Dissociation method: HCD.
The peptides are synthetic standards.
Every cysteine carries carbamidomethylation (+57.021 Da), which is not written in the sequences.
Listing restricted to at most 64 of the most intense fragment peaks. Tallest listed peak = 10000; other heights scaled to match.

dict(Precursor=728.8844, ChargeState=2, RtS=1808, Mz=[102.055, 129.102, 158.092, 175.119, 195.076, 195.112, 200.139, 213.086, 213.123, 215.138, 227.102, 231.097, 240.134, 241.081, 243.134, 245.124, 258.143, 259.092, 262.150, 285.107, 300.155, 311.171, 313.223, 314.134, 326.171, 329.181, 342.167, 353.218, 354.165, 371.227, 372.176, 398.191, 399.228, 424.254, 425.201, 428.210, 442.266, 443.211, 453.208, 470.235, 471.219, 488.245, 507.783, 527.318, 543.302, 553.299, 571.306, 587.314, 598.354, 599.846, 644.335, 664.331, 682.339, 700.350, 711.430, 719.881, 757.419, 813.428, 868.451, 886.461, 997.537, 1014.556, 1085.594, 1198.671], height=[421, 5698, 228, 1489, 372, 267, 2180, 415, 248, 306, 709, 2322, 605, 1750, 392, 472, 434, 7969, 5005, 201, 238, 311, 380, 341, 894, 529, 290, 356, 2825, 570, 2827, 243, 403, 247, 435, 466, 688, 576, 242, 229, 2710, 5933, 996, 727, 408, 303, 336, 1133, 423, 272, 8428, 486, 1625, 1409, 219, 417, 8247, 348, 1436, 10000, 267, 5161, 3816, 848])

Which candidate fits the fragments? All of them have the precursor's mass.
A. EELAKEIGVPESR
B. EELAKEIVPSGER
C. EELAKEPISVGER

A.

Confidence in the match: 0.99
Annotation: {"a1+": 102.055, "y1-NH3+": 158.092, "y1+": 175.119, "internal AK": 200.139, "internal EL-CO": 215.138, "internal PE": 227.102, "a2+": 231.097, "internal KE-H2O": 240.134, "b2-H2O+": 241.081, "internal EL": 243.134, "y2-NH3+": 245.124, "internal KE": 258.143, "b2+": 259.092, "y2+": 262.150, "internal EIG": 300.155, "internal AKE-H2O": 311.171, "internal LAK": 313.223, "internal PES": 314.134, "internal VPE": 326.171, "internal AKE": 329.181, "b6-NH3++": 342.167, "internal KEI-H2O": 353.218, "b3-H2O+": 354.165, "internal KEI": 371.227, "b3+": 372.176, "b4-H2O+": 425.201, "internal ELAK": 442.266, "b4+": 443.211, "y4-H2O+": 470.235, "y4-NH3+": 471.219, "y4+": 488.245, "y9++": 507.783, "y10++": 543.302, "b5-H2O+": 553.299, "b5+": 571.306, "y5+": 587.314, "y11++": 599.846, "y6+": 644.335, "b6-H2O+": 682.339, "b6+": 700.350, "precursor-H2O++": 719.881, "y7+": 757.419, "b7+": 813.428, "y8-H2O+": 868.451, "y8+": 886.461, "y9-NH3+": 997.537, "y9+": 1014.556, "y10+": 1085.594, "y11+": 1198.671}